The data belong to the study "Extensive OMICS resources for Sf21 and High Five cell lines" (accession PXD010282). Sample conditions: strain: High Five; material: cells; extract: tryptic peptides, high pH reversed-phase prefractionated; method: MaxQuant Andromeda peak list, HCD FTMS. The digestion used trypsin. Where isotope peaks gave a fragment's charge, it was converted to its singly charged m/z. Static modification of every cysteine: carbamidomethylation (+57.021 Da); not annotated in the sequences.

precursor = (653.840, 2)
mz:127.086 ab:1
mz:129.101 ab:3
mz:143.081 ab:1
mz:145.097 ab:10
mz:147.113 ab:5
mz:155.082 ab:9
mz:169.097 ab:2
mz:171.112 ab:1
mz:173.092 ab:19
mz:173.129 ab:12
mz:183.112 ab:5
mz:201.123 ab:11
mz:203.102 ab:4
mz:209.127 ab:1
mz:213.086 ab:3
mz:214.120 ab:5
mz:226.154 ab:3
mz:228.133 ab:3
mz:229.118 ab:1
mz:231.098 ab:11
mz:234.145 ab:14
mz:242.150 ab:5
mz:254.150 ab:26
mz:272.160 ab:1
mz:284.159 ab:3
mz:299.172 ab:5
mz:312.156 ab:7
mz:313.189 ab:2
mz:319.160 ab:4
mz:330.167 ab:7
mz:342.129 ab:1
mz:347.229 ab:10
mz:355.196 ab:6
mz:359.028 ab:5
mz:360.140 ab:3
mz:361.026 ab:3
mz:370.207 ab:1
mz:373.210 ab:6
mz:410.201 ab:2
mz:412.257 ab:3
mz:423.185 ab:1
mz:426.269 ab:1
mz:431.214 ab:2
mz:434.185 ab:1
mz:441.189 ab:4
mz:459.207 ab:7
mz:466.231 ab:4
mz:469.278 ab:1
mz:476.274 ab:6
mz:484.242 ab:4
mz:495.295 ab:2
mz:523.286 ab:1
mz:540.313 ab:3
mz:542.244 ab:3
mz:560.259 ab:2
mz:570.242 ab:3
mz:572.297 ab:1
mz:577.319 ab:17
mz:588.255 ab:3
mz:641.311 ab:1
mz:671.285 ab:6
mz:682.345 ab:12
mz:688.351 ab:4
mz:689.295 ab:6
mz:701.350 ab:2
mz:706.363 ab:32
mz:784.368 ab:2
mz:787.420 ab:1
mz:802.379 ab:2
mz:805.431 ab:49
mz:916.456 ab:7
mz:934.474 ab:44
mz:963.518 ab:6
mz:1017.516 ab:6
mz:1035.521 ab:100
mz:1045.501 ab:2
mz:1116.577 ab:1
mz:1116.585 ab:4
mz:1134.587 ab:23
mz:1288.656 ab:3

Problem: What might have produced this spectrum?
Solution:
* ATVTEVETEISK 0.99

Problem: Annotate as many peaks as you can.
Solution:
y1-18 129.10
a2 145.10
y1 147.11
b2-18 155.08
b2 173.09
internal-TV-28 173.13
internal-TV-18 183.11
internal-TV 201.12
internal-TE-28 203.10
internal-TE-18 213.09
internal-EV 229.12
internal-TE 231.10
y2 234.15
b3-18 254.15
b3 272.16
internal-VTE-18 312.16
internal-VTE 330.17
internal-ETE-18 342.13
y3 347.23
b4-18 355.20
internal-ETE 360.14
b4 373.21
internal-TVTE 431.21
internal-TEVE 459.21
y4 476.27
b5-18 484.24
y5 577.32
y6-18 688.35
y6 706.36
y7-18 787.42
y7 805.43
y8-18 916.46
y8 934.47
y9-18 1017.52
y9 1035.52
y10-18 1116.58
y10 1134.59